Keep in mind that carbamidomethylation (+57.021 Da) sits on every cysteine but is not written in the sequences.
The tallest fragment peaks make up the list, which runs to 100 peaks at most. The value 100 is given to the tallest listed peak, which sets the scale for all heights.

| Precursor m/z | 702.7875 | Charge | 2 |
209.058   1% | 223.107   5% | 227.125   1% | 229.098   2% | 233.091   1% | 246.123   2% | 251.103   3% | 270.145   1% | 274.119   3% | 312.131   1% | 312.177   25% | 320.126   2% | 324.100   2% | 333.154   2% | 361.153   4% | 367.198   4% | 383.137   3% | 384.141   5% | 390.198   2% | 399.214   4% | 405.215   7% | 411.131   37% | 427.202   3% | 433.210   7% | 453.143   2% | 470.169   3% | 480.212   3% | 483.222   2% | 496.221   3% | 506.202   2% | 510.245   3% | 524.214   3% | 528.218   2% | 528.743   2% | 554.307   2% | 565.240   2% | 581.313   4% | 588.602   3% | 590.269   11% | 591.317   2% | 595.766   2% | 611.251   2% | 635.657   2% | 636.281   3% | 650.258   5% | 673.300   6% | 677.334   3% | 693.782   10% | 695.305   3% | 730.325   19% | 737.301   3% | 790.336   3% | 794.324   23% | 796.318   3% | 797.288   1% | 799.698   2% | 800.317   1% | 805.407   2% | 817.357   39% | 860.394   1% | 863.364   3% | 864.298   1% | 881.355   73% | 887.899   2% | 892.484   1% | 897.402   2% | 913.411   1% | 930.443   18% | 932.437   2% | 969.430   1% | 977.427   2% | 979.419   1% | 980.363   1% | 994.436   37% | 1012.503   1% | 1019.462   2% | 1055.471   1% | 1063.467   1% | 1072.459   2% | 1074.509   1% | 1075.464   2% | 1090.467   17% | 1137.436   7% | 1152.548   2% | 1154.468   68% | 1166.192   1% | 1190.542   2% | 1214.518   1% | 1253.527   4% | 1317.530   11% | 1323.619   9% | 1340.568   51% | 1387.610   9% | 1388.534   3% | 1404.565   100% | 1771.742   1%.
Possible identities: {"SYCLSGM[+15.9949]YDHR": "confident, 99%"}
Calculated mass: 1403.5598 Da | Precursor error: +0.4 ppm | Observed mass: 1403.560 Da | Cleavage: one end was not made by the enzyme | Order taken from the database: H10-R11
Peak assignments: a2 at 223.107; b2-H2O at 233.091; b2 at 251.103; int CL at 274.119; y2 at 312.177; int YC at 324.100; int CLS at 361.153; a3 at 383.137; b3 at 411.131; y3 at 427.202; a4 at 496.221; b4-H2O at 506.202; b4 at 524.214; y4 at 590.269; b5 at 611.251; b6-H2O at 650.258; y5-CH4SO at 673.300; precursor-H2O++ at 693.782; y6-CH4SO at 730.325; y5 at 737.301; y6 at 794.324; b7-H2O at 797.288; y7-CH4SO at 817.357; y7 at 881.355; y8-CH4SO at 930.443; y8 at 994.436; y9-CH4SO at 1090.467; y9-NH3 at 1137.436; y9 at 1154.468; y10-CH4SO at 1253.527; y10 at 1317.530; precursor at 1404.565

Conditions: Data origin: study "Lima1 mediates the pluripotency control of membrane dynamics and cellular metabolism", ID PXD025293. Source organism: Mus musculus. Sample conditions: treatment: proximity-dependent biotinylation of Lima1 interactors; extract: anti-biotin antibody enrichment of biotinylated peptides. Proteolytic enzyme: trypsin. The peptides were measured on timsTOF Pro. Fragment m/z values are singly charged equivalents where a charge could be assigned, and as recorded otherwise.